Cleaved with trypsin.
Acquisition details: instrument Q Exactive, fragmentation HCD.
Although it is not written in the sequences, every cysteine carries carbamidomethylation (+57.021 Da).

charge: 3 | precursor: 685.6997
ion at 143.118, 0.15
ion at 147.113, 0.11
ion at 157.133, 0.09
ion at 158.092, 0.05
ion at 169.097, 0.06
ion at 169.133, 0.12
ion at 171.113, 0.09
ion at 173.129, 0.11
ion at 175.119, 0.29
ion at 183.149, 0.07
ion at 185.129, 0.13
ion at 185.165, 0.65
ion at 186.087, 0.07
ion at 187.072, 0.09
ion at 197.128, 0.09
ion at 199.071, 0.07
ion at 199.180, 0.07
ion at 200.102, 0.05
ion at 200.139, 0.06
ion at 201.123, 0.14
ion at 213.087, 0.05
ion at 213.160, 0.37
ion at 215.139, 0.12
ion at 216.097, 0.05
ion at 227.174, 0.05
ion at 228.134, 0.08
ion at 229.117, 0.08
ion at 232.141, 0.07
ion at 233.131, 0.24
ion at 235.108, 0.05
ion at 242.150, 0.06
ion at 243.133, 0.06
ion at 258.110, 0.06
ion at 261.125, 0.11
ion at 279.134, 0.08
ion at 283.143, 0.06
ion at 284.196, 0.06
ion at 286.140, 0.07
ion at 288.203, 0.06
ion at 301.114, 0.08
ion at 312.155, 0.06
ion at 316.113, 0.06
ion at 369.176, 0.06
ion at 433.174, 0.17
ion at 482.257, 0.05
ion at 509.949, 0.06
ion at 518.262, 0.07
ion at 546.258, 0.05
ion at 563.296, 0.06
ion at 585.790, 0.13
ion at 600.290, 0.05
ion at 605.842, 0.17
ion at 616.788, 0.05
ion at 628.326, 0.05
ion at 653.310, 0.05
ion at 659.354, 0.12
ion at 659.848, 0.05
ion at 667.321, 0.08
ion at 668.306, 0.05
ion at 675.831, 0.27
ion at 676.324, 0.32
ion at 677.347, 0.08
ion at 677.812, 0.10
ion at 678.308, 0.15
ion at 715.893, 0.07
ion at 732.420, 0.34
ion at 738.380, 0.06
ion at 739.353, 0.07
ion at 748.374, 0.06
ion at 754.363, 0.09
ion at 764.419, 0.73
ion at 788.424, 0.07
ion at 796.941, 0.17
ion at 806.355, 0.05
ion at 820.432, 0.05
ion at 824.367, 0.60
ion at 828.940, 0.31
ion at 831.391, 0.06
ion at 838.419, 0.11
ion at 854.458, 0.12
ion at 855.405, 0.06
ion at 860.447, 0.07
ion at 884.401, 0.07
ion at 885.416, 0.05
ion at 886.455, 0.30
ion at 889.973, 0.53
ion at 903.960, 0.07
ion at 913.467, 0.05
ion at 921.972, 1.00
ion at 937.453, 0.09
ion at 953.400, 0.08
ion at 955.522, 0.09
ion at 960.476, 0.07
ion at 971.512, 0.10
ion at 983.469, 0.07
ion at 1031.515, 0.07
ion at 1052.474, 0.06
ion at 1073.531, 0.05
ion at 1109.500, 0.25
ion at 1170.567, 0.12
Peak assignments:
y1 +R 175.12
y12^2 659.35
y13^2 +L 715.89
y14^2 +P 764.42
y15^2 +E 828.94
y16^2 +D 886.46
y17^2 +A 921.97
y18^2 +V 971.51
b2 +LV 213.16
b3 +A 284.20
y1-17 158.09
y14-64^2 732.42
y15-64^2 796.94
y15-17^2 820.43
y16-64^2 854.46
y17-64^2 889.97
y17-17^2 913.47
a2 185.17
internal VAD 286.14
internal ADE 316.11
Interpretation: LVADEPLGLRPEM[+15.9949]TASIAR
Match probability: 40%
Close rivals: none
Measured neutral mass: 2054.077 Da